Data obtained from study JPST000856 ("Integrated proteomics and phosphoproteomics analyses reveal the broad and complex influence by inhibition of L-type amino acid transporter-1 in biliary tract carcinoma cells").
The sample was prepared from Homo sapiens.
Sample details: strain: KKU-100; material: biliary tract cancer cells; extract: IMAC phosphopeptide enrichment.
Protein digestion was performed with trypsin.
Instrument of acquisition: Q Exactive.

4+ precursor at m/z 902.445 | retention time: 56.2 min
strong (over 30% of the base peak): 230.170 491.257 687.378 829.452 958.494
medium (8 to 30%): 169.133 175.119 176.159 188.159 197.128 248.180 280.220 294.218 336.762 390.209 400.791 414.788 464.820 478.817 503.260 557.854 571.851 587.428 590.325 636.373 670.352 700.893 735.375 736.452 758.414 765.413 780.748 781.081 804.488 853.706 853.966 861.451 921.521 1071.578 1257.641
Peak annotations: y(7)+ 687.378 | cleaved tag 230.170 | y(9)+ 829.452 | y(5)+ 491.257 | y(10)+ 958.494 | y(8)+ 758.414 | y(11)+ 1071.578 | int(PV-CO) 169.133 | b(1)+ 587.428 | b(3)++ 414.788 | b(7)++ 636.373 | y(1)+ 175.119 | b(4)++ 478.817 | b(6)++ 571.851 | y(13)+ 1257.641 | b(1)++ 294.218 | y(4)+ 390.209 | b(9)++ 765.413 | int(PV) 197.128 | y(7)-NH3+ 670.352 | b(8)++ 700.893 | y(6)+ 590.325
Match: [+229.1629]-K[+229.1629]IQQGEEEEK[+229.1629]ES[+79.9663]S[+79.9663]GEIEAAPVTGTGR (99%)
Share of listed intensity explained: 70%
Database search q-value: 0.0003
Protein match: HEAT repeat-containing protein 6 (HEATR6, Q6AI08)
Protein positions: 325-350
Protein's organism: Homo sapiens
Neutral mass: 3605.751 Da
Order not fixed by the main ion series: I2-Q3, G5-E6, K10-S13, G14-E15, G23-G25